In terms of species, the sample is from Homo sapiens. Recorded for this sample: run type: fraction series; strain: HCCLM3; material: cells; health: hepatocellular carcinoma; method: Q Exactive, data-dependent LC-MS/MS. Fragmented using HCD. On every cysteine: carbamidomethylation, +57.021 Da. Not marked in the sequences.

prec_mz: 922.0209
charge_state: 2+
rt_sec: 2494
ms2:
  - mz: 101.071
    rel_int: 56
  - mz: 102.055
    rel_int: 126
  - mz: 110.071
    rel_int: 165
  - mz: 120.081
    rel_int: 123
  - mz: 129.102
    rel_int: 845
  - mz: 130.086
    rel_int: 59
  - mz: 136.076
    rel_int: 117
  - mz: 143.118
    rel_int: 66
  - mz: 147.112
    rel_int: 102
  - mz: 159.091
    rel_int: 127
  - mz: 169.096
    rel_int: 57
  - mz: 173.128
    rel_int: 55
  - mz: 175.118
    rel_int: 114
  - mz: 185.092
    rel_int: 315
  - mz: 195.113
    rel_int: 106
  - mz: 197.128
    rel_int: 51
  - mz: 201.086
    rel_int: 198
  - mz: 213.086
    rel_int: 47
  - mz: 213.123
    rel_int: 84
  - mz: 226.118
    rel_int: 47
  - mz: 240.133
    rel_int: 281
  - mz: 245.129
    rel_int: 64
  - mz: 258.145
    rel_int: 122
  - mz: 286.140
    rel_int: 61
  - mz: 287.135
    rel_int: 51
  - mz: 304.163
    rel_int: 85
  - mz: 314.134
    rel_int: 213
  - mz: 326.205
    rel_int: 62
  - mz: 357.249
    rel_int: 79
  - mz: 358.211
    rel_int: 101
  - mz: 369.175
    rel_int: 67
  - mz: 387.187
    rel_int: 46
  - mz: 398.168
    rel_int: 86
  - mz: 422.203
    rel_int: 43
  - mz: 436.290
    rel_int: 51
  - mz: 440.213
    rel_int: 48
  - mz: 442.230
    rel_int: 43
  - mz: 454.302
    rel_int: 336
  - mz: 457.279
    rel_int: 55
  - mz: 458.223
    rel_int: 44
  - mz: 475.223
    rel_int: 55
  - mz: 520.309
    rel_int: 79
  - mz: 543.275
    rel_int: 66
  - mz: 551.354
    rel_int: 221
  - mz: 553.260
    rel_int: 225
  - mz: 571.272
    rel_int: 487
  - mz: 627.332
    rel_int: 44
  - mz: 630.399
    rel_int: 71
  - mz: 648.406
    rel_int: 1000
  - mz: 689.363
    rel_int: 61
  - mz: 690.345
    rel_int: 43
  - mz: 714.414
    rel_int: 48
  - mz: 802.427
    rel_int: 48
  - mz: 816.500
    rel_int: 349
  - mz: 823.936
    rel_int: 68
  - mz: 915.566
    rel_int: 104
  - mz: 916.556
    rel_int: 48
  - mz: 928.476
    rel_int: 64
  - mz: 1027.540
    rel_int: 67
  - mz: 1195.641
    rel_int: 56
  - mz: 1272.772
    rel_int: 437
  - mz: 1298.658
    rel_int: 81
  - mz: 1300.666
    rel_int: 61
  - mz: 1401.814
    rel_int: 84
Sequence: (+42.01)-AAEKEPFLVPAPPPPLK [99%]
Modifications: acetylation on the N-terminus
Molecular formula: C89H139N19O23
Precursor mass error: -1.0 ppm
Explained intensity: 77%
Cleavages seen: 11 of 16
From protein: 7SK snRNA methylphosphate capping enzyme (MEPCE, Q7L2J0)
Residues: 5-21
Species: Homo sapiens
Order not fixed by the main ion series: A1-A2, P6-L8, P10-A11, P15-L16
Identified fragments:
* 648.406 = y6
* 129.102 = y1-H2O
* 571.272 = b5
* 1272.772 = y12
* 816.500 = y8
* 454.302 = y4
* 185.092 = b2
* 240.133 = internal-EK-H2O
* 553.260 = b5-H2O
* 551.354 = y5
* 314.134 = b3
* 201.086 = internal-AE
* 102.055 = imm. E
* 120.081 = imm. F
* 258.145 = internal-EK
* 195.113 = internal-PP
* 915.566 = y9
* 147.112 = y1
* 358.211 = internal-PFL
* 1401.814 = y13
* 357.249 = y3
* 1027.540 = b9
* 369.175 = internal-EKE-H2O
* 543.275 = a5
* 928.476 = b8
* 245.129 = internal-PF
* 286.140 = a3
* 130.086 = y1-NH3
* 169.096 = internal-PA
* 1195.641 = b11
* 457.279 = internal-PFLV
* 436.290 = y4-H2O
* 197.128 = internal-VP
* 387.187 = internal-EKE
* 458.223 = internal-AEKE
* 442.230 = b4